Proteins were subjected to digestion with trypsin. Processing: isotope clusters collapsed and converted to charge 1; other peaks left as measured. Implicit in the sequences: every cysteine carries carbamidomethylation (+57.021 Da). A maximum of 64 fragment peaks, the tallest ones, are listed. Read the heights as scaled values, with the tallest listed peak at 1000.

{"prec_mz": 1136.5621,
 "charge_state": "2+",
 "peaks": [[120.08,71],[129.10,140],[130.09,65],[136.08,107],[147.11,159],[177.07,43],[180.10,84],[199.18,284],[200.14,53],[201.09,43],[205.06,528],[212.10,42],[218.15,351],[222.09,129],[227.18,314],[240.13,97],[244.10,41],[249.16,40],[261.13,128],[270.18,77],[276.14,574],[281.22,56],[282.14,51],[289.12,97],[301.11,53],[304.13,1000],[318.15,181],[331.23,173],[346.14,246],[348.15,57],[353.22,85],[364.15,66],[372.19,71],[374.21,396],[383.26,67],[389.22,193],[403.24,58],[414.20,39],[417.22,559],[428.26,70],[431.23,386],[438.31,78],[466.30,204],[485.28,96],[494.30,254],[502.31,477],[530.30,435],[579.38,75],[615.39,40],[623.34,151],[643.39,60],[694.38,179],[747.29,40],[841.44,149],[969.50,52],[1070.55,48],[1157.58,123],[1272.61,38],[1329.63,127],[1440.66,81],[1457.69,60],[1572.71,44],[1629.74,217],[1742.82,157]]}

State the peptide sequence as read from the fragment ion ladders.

Given a precursor m/z of 1136.5621 and a charge of 2+, the neutral mass equals 2271.110 Da.

The y series goes from the C-terminus, and its starting value is water plus a proton (19.018):
y1 147.11: +128.09 = K
y2 218.15: +71.04 = A
y3 331.23: +113.08 = L/I
y4 494.30: +163.07 = Y
y5 623.34: +129.04 = E
y6 694.38: +71.04 = A
y7 841.44: +147.06 = F
y8 969.50: +128.06 = Q
y9 1070.55: +101.05 = T
y10 1157.58: +87.03 = S
y11 1272.61: +115.03 = D
y12 1329.63: +57.02 = G
y13 1457.69: +128.06 = Q
y14 1572.71: +115.02 = D
y15 1629.74: +57.03 = G
y16 1742.82: +113.08 = L/I
Last y -> MH+ (whole peptide): 529.30 = an open gap

From a start of one proton (1.007), the b ions read from the N-terminal end:
b2 227.18: +226.17 = a gap consistent with L/I + L/I
b3 374.21: +147.03 = M(+15.99)
b4 431.23: +57.02 = G
b5 530.30: +99.07 = V
b6 643.39: +113.09 = L/I

From these steps alone: {226.17}M[Oxidation]GVLGDQGDSTQFAEYLAK. Any L could be I.

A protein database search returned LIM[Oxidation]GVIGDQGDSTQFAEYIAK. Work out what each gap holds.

Gap 226.17 -> LI (226.168)
The whole peptide comes to 2271.109 Da, against 2271.110 measured.

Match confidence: 99%
Peaks accounted for:
- y1 +K, 147.11
- y2 +A, 218.15
- y3 +I, 331.23
- y4 +Y, 494.30
- y5 +E, 623.34
- y6 +A, 694.38
- y7 +F, 841.44
- y8 +Q, 969.50
- y9 +T, 1070.55
- y10 +S, 1157.58
- y11 +D, 1272.61
- y12 +G, 1329.63
- y13 +Q, 1457.69
- y14 +D, 1572.71
- y15 +G, 1629.74
- y16 +I, 1742.82
- b2 +LI, 227.18
- b3 +M[Oxidation], 374.21
- b4 +G, 431.23
- b5 +V, 530.30
- b6 +I, 643.39
- y1-H2O, 129.10
- y1-NH3, 130.09
- y2-H2O, 200.14
- y13-NH3, 1440.66
- b5-CH4SO, 466.30
- b6-CH4SO, 579.38
- a2, 199.18
- a4, 403.24
- a5, 502.31
- a6, 615.39
- internal-M[Oxidation]G-CO, 177.07
- internal-AE, 201.09
- internal-M[Oxidation]G, 205.06
- internal-IM[Oxidation], 261.13
- internal-GVI, 270.18
- internal-GDQ, 301.11
- internal-M[Oxidation]GV, 304.13
- internal-IM[Oxidation]G, 318.15
- internal-FAE, 348.15
- internal-AEY, 364.15
- internal-IGDQ, 414.20
- internal-IM[Oxidation]GV, 417.22
- F immonium, 120.08
- Y immonium, 136.08